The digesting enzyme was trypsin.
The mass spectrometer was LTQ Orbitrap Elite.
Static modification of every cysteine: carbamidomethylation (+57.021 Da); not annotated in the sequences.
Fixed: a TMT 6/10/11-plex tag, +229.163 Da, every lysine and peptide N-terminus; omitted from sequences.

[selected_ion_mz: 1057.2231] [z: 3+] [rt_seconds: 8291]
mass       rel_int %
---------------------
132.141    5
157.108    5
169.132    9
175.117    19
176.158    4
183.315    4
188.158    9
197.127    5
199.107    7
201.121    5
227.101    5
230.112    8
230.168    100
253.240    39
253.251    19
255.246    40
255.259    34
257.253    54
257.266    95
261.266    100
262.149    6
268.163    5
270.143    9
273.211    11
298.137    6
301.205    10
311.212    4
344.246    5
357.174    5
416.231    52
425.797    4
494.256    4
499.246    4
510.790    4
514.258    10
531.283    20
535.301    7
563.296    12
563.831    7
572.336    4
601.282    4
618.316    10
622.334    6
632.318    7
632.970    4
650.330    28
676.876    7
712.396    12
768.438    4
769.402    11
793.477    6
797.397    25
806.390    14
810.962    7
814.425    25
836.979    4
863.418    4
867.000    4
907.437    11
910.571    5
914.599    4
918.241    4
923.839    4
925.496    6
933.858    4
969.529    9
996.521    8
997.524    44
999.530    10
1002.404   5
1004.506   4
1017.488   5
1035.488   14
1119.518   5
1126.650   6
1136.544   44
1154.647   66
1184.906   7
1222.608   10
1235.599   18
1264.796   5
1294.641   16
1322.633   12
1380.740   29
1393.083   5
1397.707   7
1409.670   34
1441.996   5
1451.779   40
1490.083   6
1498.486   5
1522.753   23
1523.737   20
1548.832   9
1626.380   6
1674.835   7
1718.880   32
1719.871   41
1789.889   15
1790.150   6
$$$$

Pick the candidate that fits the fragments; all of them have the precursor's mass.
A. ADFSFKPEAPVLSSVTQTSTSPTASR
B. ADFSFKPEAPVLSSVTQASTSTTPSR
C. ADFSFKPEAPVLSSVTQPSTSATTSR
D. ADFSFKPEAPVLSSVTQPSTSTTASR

Choice A (ADFSFKPEAPVLSSVTQTSTSPTASR). Matched b and y ions stand at 22 for A, 20 for B, 20 for C and 20 for D.

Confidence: 99%
Ions assigned:
- y1 +R, 175.117
- y2 +S, 262.149
- y5 +PTA, 531.283
- y6 +S, 618.316
- y8 +ST, 806.390
- y9 +T, 907.437
- y10 +Q, 1035.488
- y11 +T, 1136.544
- y12 +V, 1235.599
- y13 +S, 1322.633
- y14 +S, 1409.670
- y15 +L, 1522.753
- y17 +PV, 1718.880
- y18 +A, 1789.889
- b1 +A, 301.205
- b2 +D, 416.231
- b3 +F, 563.296
- b4 +S, 650.330
- b5 +F, 797.397
- b6 +K, 1154.647
- b8 +PE, 1380.740
- b9 +A, 1451.779
- b10 +P, 1548.832
- y1-H2O, 157.108
- y5-NH3, 514.258
- y6-NH3, 601.282
- y10-H2O, 1017.488
- y11-NH3, 1119.518
- b4-H2O, 632.318
- a1, 273.211
- a3, 535.301
- a4, 622.334
- a5, 769.402
- a6, 1126.650
- internal APV, 268.163
- internal PTA, 270.143
- internal PEA, 298.137
- internal SPTA, 357.174
- internal PEAPV, 494.256
- tag ion, 230.168
- y17 iso1, 1719.871